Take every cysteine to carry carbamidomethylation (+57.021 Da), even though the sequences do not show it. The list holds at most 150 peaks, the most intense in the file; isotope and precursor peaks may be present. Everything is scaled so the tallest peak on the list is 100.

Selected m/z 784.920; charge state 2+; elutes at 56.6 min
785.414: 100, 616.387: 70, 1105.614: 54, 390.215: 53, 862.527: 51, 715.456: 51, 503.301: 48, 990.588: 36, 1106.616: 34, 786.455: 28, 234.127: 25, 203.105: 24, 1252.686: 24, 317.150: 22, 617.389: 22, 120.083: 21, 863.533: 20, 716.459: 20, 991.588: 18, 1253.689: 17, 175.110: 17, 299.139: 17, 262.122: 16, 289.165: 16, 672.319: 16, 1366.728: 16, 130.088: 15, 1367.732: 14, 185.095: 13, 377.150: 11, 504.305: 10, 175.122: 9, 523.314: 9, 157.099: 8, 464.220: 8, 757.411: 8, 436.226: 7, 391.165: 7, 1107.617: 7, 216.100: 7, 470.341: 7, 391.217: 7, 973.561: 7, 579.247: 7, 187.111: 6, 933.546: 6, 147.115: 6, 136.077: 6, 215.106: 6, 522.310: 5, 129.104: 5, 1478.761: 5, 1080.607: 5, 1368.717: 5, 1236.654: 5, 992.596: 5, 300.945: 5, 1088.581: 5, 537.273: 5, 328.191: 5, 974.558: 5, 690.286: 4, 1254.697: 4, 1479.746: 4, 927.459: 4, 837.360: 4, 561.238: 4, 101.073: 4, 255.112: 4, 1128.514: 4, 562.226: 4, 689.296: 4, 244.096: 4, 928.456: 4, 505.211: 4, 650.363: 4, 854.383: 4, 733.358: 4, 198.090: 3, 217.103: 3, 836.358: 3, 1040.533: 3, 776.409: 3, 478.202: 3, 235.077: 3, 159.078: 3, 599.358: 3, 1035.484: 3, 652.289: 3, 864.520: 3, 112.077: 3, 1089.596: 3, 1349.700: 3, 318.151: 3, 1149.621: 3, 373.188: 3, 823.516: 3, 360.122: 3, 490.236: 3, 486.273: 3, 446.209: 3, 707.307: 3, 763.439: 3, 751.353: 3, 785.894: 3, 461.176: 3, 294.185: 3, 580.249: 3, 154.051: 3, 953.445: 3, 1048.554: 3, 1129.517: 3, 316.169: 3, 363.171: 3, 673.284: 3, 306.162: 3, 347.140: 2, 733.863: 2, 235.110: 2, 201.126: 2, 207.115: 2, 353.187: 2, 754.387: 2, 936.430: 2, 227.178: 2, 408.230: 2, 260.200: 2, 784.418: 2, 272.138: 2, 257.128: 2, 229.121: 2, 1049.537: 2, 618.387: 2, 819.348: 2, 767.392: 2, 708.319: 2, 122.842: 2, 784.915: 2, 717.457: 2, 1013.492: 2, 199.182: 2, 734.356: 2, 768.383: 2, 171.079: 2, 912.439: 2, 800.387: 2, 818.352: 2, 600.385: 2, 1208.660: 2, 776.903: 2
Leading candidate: TTNFDQFVLLTNR
Assignment confidence: 0.99
Runners-up: none close
Modifications: none; Intensity explained: 68%; Cleavages seen: 11 of 12; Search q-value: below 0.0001; Protein: ABC transporter permease (CKN69_01445, A0A7Z8G6W0)
Annotation: 175.122: y1 | 289.165: y2 | 390.215: y3 | 503.301: y4 | 616.387: y5 | 715.456: y6 | 862.527: y7 | 990.588: y8 | 1105.614: y9 | 1252.686: y10 | 1366.728: y11 | 203.105: b2 | 317.150: b3 | 464.220: b4 | 579.247: b5 | 707.307: b6 | 854.383: b7 | 953.445: b8 | 272.138: y2-17 | 373.188: y3-17 | 486.273: y4-17 | 599.358: y5-17 | 973.561: y8-17 | 1088.581: y9-17 | 1349.700: y11-17 | 185.095: b2-18 | 299.139: b3-18 | 446.209: b4-18 | 561.238: b5-18 | 562.226: b5-17 | 689.296: b6-18 | 690.286: b6-17 | 837.360: b7-17 | 936.430: b8-17 | 175.110: a2 | 436.226: a4 | 776.409: p-17^2 | 784.915: p^2 | 198.090: int TN-18 | 199.182: int LL-28 | 216.100: int TN | 227.178: int LL | 234.127: int NF-28 | 244.096: int DQ | 262.122: int NF | 363.171: int TNF | 377.150: int NFD | 391.165: int FDQ | 478.202: int TNFD | 490.236: int DQFV | 505.211: int NFDQ | 101.073: Imm-Q | 120.083: Imm-F | 318.151: b3 13C | 391.217: y3 13C | 504.305: y4 13C | 580.249: b5 13C | 617.389: y5 13C | 618.387: y5 13C2 | 716.459: y6 13C | 717.457: y6 13C2 | 863.533: y7 13C | 974.558: y8-17 13C | 991.588: y8 13C | 992.596: y8 13C2 | 1106.616: y9 13C | 1107.617: y9 13C2 | 1253.689: y10 13C | 1254.697: y10 13C2 | 1367.732: y11 13C

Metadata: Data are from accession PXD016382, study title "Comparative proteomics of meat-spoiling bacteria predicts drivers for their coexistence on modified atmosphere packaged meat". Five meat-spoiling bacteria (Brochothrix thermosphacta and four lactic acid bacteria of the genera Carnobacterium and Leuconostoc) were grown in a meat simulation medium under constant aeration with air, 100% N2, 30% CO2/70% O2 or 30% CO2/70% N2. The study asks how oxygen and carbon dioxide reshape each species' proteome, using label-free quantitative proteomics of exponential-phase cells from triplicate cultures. Experimental condition: material: bacterial cells; medium: meat simulation medium; time: exponential growth phase. Digestion: trypsin. Acquired on Q Exactive HF-X with HCD.